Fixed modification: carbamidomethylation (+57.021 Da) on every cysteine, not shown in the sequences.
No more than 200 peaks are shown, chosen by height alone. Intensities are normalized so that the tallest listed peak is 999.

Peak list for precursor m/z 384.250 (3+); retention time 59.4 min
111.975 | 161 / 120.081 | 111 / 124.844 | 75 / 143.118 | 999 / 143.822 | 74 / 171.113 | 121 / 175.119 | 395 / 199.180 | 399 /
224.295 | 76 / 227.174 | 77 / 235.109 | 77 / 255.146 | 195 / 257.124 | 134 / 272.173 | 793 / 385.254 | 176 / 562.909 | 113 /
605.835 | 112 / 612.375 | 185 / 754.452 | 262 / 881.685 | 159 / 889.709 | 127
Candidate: GILIAANLLPR
Estimated probability: 0.98
Modified residues: none; Molecular formula: C53H95N15O13; Theoretical neutral mass: 1149.7234 Da; Share of listed intensity explained: 74%; Bond coverage: 5 of 10; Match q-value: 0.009; Protein: proton-translocating NAD(P)(+) transhydrogenase (TPE_1738, S5ZNP3); Location: 142-152; Measured neutral mass: 1149.728 Da; Residues the ladder does not order: G1-I2, N7-L9
Annotation: 143.118 -> a_2; 272.173 -> y_2; 199.180 -> int IL-28; 175.119 -> y_1; 754.452 -> y_7; 255.146 -> y_2-17; 612.375 -> y_5; 257.124 -> int AAN; 171.113 -> b_2; 227.174 -> int IL

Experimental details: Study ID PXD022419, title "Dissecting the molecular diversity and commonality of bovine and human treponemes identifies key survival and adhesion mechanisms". Conditions of this sample: organism: Treponema pedis; material: cell pellet. Digestion was done with trypsin. Tandem mass spectra were obtained on Q Exactive.